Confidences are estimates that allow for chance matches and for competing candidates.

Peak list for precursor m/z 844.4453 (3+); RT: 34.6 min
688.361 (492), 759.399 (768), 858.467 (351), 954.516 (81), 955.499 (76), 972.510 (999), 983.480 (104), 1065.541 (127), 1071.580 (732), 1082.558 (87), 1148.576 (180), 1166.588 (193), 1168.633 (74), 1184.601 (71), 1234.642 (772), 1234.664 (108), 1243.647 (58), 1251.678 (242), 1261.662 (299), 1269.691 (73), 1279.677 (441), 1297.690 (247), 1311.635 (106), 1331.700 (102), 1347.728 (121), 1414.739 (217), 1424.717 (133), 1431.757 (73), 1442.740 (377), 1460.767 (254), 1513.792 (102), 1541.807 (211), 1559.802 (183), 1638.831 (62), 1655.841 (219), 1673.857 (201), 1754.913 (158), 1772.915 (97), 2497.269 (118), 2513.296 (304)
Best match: EPKQRQSTQTLYVNVAPRDTTV, probable
PTMs: none
Molecular formula: C108H179N33O37
Theoretical neutral mass: 2530.3140 Da
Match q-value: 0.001
Source protein: Vascular cell adhesion protein 1 (VCAM1, P19320)
Residues: 495-516
Precursor neutral mass: 2530.314 Da
Order taken from the database: E1-T8, Q9-T10, P17-V22
Peak annotations: 688.361 [y(6)] | 759.399 [y(7)] | 858.467 [y(8)] | 955.499 [b(8)] | 972.510 [y(9)] | 1065.541 [b(9)-18] | 1071.580 [y(10)] | 1166.588 [b(10)-18] | 1184.601 [b(10)] | 1234.642 [y(11)] | 1269.691 [a(11)] | 1279.677 [b(11)-18] | 1297.690 [b(11)] | 1347.728 [y(12)] | 1431.757 [y(13)-17] | 1442.740 [b(12)-18] | 1541.807 [b(13)-18] | 1655.841 [b(14)-18] | 1673.857 [b(14)] | 1754.913 [b(15)-18] | 1772.915 [b(15)]

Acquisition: Origin (species): Homo sapiens. Sample details: strain: C1R.B*07:02; material: B-lymphoblastoid cells; genotype: transfected with HLA-B*07:02; treatment: uninfected; extract: HLA class I peptides immunopurified with W6/32 antibody; fraction: pool 6. Undigested sample; no protease applied. Spectra were acquired on Q Exactive.